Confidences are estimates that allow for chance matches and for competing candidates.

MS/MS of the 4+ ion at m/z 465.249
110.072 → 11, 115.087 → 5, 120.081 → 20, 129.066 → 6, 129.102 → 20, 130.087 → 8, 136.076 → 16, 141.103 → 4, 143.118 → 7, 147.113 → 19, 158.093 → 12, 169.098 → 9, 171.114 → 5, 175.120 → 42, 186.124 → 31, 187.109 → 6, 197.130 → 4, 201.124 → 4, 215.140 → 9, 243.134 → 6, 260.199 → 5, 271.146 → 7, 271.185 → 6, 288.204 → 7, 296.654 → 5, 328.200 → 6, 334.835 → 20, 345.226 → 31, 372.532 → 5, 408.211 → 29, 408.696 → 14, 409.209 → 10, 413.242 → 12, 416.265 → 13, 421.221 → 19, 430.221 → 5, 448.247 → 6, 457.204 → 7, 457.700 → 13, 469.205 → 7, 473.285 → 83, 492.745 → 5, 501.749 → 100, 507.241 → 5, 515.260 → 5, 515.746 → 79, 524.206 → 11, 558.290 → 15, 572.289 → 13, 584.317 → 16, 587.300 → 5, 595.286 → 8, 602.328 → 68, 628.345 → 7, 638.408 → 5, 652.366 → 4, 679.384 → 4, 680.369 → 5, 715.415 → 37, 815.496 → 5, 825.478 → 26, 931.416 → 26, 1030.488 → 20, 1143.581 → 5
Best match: GGRHPSAH(+15.99)DVILEGAGLR
Estimated probability: 50%
Other possibilities: GGRHP(+15.99)SAHDVILEGAGLR (confidence 20%)
Identified fragments under the best match:
* 110.072 = imm. H
* 129.066 = internal GA
* 143.118 = internal GL-CO
* 158.093 = y(1)-NH3+
* 171.114 = internal GL
* 175.120 = y(1)+
* 215.140 = internal LE-CO
* 243.134 = internal LE
* 288.204 = y(2)+
* 296.654 = b(6)++
* 328.200 = y(3)-NH3+
* 345.226 = y(3)+
* 408.211 = b(4)+
* 408.696 = b(8)++
* 413.242 = internal ILEG
* 416.265 = y(4)+
* 457.204 = b(9)-H2O++
* 457.700 = b(9)-NH3++
* 473.285 = y(5)+
* 515.746 = b(10)++
* 572.289 = b(11)++
* 584.317 = y(6)-H2O+
* 602.328 = y(6)+
* 715.415 = y(7)+
* 931.416 = b(9)+
* 1030.488 = b(10)+
* 1143.581 = b(11)+

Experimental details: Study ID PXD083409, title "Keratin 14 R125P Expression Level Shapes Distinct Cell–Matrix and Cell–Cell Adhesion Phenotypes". The sample was obtained from Homo sapiens. Experimental condition: material: integrin adhesion complexes from keratinocytes; time: 72 h culture; extract: DTBP-crosslinked integrin adhesion complex isolation, in-gel trypsin digestion. The proteins underwent trypsin digestion. The mass spectrometer was Q Exactive HF.